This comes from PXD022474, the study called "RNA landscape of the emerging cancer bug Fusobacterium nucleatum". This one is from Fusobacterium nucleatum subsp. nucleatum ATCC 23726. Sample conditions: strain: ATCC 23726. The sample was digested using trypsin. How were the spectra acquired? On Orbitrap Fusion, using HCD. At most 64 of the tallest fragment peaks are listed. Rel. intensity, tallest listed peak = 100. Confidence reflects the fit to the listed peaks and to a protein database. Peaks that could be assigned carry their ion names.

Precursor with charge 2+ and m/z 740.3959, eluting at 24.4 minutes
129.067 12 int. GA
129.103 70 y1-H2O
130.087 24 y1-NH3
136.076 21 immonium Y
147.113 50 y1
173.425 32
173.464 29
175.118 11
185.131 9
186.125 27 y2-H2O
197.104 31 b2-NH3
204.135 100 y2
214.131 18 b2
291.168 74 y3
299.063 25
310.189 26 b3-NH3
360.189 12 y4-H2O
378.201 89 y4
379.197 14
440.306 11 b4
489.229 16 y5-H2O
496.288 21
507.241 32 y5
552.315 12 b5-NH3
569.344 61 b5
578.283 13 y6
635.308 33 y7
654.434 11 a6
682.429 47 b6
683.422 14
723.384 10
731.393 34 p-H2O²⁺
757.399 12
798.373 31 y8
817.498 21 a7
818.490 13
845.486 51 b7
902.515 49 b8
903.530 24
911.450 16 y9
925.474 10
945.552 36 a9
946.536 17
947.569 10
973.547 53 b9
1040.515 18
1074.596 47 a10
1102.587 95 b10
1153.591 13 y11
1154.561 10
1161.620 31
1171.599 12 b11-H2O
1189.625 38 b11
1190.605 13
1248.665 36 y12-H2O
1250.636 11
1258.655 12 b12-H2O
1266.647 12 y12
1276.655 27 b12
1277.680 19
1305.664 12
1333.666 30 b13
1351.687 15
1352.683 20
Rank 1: GRIIEIYGAESSGK 99%
Error: +2.9 ppm
Backbone bonds with an ion: 12 of 13
Protein match: Protein RecA (recA, Q8RFY0)